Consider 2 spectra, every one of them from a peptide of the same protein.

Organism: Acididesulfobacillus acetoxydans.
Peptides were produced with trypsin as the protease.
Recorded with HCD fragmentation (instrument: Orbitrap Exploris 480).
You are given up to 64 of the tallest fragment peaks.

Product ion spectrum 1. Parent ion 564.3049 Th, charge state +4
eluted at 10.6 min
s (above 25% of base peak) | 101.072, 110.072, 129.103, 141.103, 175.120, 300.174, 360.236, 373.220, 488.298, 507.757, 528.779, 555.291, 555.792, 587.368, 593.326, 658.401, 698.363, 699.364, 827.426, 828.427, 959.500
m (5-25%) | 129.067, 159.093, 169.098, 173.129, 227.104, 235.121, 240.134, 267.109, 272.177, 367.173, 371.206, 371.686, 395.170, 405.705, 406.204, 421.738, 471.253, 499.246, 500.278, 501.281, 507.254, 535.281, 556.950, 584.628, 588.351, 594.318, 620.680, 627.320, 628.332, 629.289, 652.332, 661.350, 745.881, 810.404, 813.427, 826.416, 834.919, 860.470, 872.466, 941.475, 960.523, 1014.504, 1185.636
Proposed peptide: GAEHPHLAQKPEVW(ox)AVQGKR
Match probability: 90%
Fragment ions:
a2 101.072
Imm-H 110.072
b2 129.067
Imm-W 159.093
y1 175.120
y3 360.236
a4 367.173
b7++ 371.686
b4 395.170
y4 488.298
b10++ 535.281
y5 587.368
y10++ 593.326
y16+++ 620.680
b6 629.289
y6 658.401
y7 860.470
b9 941.475
y10 1185.636

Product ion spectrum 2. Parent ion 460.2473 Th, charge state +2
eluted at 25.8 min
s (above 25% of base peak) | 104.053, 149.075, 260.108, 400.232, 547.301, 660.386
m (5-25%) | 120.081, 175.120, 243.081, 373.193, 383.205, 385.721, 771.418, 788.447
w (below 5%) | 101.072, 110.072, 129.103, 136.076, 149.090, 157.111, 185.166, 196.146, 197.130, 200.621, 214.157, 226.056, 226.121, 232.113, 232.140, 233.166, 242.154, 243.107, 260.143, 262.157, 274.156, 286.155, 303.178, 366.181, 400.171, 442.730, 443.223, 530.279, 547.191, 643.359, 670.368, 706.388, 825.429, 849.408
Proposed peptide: MQIFPQR
Match probability: 99%
Fragment ions:
Imm-Q 101.072
Imm-M 104.053
Imm-F 120.081
y1-H2O 157.111
y1 175.120
int(PQ) 226.121
a2 232.113
b2-NH3 243.081
b2 260.108
y4++ 274.156
y2-NH3 286.155
y2 303.178
b3 373.193
y3-NH3 383.205
y3 400.232
y4-NH3 530.279
y4 547.301
y5-NH3 643.359
y5 660.386
y6-NH3 771.418
y6 788.447

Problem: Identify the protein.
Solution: Large ribosomal subunit protein uL13 (rplM, A0A8S0XVB5).

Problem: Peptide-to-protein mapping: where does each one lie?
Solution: MQIFPQR (93-99), GAEHPHLAQKPEVWAVQGKR (127-146).

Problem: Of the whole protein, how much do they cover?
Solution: That is 27 of 150 residues, so 18%.